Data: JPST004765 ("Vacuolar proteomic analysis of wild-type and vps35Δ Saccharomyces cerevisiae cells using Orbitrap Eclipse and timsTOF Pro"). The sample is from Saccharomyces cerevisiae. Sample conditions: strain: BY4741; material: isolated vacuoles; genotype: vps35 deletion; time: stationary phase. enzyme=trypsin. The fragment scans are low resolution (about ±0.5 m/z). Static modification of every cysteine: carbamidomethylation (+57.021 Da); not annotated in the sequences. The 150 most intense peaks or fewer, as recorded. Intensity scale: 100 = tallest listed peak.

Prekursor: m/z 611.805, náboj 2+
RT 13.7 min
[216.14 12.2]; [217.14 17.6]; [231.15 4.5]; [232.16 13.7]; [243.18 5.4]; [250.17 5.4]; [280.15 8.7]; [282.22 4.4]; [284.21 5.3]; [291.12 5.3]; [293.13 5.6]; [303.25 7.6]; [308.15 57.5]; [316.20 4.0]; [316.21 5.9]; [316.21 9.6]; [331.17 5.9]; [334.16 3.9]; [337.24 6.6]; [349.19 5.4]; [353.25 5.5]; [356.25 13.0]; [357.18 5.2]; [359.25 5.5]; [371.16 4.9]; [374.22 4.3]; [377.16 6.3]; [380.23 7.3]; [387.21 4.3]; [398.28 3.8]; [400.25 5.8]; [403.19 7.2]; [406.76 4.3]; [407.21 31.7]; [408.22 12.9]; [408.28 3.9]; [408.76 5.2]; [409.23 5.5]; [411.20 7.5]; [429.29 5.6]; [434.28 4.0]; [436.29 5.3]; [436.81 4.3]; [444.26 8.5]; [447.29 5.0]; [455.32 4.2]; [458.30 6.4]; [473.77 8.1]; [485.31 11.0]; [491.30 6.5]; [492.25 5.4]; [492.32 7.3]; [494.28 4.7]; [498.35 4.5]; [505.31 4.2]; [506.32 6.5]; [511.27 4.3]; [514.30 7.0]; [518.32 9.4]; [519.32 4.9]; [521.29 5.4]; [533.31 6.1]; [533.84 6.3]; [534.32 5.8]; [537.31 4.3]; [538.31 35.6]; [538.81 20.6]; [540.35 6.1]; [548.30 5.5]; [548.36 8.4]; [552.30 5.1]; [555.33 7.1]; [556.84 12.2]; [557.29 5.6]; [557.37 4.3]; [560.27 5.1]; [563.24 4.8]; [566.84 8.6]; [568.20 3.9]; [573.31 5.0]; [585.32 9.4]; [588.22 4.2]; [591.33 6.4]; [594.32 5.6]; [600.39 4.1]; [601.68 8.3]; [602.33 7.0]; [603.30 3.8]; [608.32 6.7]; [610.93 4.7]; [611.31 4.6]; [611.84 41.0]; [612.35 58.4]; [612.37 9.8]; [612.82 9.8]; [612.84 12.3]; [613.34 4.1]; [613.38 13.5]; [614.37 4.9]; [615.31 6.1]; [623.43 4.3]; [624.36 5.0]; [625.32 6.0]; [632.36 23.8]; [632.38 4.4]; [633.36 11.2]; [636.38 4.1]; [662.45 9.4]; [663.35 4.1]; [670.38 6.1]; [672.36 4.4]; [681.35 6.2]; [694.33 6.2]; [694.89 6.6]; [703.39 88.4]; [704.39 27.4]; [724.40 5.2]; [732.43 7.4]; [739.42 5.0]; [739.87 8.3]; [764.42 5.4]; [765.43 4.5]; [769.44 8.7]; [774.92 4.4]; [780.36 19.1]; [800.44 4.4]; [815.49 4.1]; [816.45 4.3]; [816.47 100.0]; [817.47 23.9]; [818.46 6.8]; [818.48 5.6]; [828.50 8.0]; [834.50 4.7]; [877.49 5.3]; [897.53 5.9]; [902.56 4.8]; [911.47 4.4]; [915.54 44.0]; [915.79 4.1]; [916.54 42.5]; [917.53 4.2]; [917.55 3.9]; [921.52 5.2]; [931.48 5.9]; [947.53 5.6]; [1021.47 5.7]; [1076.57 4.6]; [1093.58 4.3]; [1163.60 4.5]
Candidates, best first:
- FCVLANYAHK, probability 0.99
PTMs: only the fixed ones; Chemical formula: C56H83N15O14S; Explained intensity: 34%; Cleavages seen: 8 of 9; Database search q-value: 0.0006; Source protein: Replication factor C subunit 3 (RFC3, P38629); Taxon: Saccharomyces cerevisiae
Identified fragments: y7 816.47, y6 703.39, b2 308.15, y8 915.54, y9 2+ 538.31, b3 407.21, y6 isotope 704.39, y7 isotope 817.47, y5 632.36, y4 518.32, a2 280.15, a4 492.32, y3-H2O 337.24, b5 591.33, y5-NH3 615.31, y2 284.21, b5-H2O 573.31, b9 1076.57